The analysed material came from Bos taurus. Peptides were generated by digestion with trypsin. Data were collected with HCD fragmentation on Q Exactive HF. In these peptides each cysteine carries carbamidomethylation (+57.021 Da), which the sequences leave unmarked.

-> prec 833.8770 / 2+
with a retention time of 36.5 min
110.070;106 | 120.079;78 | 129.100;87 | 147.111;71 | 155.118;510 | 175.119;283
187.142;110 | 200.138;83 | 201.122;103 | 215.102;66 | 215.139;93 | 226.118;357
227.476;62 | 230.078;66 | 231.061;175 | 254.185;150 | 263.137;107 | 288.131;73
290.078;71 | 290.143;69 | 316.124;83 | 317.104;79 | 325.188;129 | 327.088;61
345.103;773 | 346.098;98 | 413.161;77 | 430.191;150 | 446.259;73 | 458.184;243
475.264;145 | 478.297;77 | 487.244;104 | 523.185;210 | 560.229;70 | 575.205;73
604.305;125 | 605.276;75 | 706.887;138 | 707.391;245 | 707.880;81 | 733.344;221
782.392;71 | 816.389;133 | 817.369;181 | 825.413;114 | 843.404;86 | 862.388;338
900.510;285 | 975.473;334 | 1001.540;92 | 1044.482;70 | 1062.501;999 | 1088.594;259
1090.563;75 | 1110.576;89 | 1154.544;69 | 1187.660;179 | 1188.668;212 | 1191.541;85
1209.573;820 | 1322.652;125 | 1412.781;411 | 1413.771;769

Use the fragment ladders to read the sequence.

Charge 2+ and m/z 833.8770 put the neutral mass of the precursor at 1665.739 Da.

y ladder, read from the C-terminal end, beginning with water plus a proton (19.018):
y1 175.119: +156.101 = R
y2 290.143: +115.024 = D
y4 475.264: +185.121 = a gap that could be G + K
y5 604.305: +129.041 = E
y6 733.344: +129.039 = E
y7 862.388: +129.044 = E
y8 975.473: +113.085 = L/I
y9 1062.501: +87.028 = S
y10 1209.573: +147.072 = F
y11 1322.652: +113.079 = L/I
MH+ minus the last y ion: 344.09 = an unread stretch

b ladder from the N-terminus, baseline proton = 1.007:
b2 231.061: +230.054 = maybe D + D
b3 345.103: +114.042 = N
b4 458.184: +113.081 = L/I

These steps get as far as (230.054 Da)NLFSLEEE(185.121 Da)DR, leaving the gaps open. Any L could be I.

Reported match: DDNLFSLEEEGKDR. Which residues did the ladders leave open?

230.054: DD, 230.054 by calculation
185.121: GK, 185.116 by calculation
Total: 1665.748 Da calculated, 1665.739 Da from the precursor.

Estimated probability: 99%
Ion assignments: 1062.501 = y9; 1209.573 = y10; 345.103 = b3; 862.388 = y7; 975.473 = y8; 175.119 = y1; 458.184 = b4; 733.344 = y6; 231.061 = b2; 430.191 = a4; 475.264 = y4; 604.305 = y5; 1322.652 = y11; 201.122 = internal-SL; 317.104 = a3; 120.079 = immonium F; 1044.482 = y9-H2O; 290.143 = y2; 230.078 = internal-DN; 327.088 = b3-H2O